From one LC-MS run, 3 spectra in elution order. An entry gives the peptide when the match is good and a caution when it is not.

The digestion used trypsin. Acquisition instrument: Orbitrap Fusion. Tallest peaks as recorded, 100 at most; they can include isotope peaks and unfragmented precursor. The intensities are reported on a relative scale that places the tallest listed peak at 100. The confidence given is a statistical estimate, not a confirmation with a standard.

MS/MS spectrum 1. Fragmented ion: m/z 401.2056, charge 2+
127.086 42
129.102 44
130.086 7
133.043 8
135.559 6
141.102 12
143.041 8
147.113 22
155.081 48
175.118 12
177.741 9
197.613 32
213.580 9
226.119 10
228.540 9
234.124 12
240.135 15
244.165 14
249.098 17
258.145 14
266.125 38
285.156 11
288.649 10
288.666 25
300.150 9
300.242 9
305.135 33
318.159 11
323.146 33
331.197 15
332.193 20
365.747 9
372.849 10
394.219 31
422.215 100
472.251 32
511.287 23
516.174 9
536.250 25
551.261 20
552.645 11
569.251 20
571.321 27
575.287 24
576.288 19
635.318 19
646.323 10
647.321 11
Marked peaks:
mz,ion
155.08,b2
129.10,y1-H2O
127.09,a2
575.29,y5
511.29,y5-CH4SO
147.11,y1
576.29,y5 M+1
331.20,y3
244.17,y2
647.32,y6 M+1
646.32,y6
226.12,b3
130.09,y1-NH3
Proposed sequence: GPAPM(+15.99)SPK picked at isotope +1
How sure: 0.98
Alternative assignments: none found

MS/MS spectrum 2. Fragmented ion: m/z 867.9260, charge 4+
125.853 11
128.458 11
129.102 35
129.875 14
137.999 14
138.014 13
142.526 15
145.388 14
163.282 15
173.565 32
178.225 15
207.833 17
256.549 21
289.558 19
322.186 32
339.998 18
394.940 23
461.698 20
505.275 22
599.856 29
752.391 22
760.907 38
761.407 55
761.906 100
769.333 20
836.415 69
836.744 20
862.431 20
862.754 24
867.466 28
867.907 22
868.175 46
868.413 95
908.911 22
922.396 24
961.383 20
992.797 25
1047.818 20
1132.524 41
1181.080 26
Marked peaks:
mz,ion
1132.52,y10
322.19,y2
922.40,y8
752.39,b14-H2O++
461.70,y8++
Proposed sequence: KNHLSIDGGQVKEDEHVASYKPIPESDGDFR picked at isotope +1
How sure: 0.55
Alternative assignments: other (0.45)

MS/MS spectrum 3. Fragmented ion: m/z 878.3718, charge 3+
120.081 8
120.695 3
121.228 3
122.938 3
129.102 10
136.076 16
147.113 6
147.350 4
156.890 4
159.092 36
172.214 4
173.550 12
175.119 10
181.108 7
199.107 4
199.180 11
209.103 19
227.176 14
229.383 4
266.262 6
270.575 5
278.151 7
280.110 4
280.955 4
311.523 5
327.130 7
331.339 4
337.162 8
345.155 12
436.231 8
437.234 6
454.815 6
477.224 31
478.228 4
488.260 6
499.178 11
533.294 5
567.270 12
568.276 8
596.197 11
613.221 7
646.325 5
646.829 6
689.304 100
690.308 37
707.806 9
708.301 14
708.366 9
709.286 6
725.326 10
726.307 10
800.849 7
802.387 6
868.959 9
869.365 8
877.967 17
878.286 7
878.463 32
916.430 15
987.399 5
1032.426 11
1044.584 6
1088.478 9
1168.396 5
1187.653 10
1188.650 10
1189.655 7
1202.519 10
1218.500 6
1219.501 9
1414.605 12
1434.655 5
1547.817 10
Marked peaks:
mz,ion
689.30,y6
690.31,y6 M+1
159.09,immonium W
477.22,y4
136.08,immonium Y
916.43,y8
345.16,y6++
1414.61,y13
1032.43,b8
499.18,PDNGD internal
175.12,y1
1202.52,y11
707.81,y13++
1088.48,y10
1219.50,b9 M+1
869.37,b7
120.08,immonium F
613.22,PDNGDN internal
800.85,y14++
327.13,PDN internal
802.39,y7
1218.50,b9
478.23,y4 M+1
280.11,a2
Proposed sequence: C(+57.02)FKDGNFYWPDNGDNIPDAAC(+57.02)R picked at isotope +1
How sure: 0.90
Alternative assignments: none found